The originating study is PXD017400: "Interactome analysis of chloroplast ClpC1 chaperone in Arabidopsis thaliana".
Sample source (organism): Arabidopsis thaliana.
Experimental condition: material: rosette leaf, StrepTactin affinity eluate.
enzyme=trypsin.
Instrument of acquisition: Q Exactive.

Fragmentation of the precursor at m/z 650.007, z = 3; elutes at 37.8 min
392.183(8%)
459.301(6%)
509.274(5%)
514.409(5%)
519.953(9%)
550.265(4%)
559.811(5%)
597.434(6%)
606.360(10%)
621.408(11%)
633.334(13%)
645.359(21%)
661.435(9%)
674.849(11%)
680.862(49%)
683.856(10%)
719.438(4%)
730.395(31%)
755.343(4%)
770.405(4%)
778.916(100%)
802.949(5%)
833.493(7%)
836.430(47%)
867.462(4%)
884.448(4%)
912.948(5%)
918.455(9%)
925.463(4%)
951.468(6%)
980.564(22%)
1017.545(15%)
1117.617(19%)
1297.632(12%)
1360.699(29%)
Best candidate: LYDPVGGEHFNIFAAGLK
Estimated confidence: confident
Modifications: none
Monoisotopic mass: 1946.9890 Da
Explained intensity: 65%
Bond coverage: 10 of 17
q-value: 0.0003
Neutral mass: 1946.999 Da
Residues whose order the peaks leave open: L1-Y2, G6-E8, A14-K18
Interpreted peaks:
y5: 459.30
y6: 606.36
y7: 719.44
y8: 833.49
y9: 980.56
y10: 1117.62
y13: 1360.70
y13++: 680.86
y14++: 730.40
y15++: 778.92
y16++: 836.43
b3: 392.18
y15-NH3++: 770.41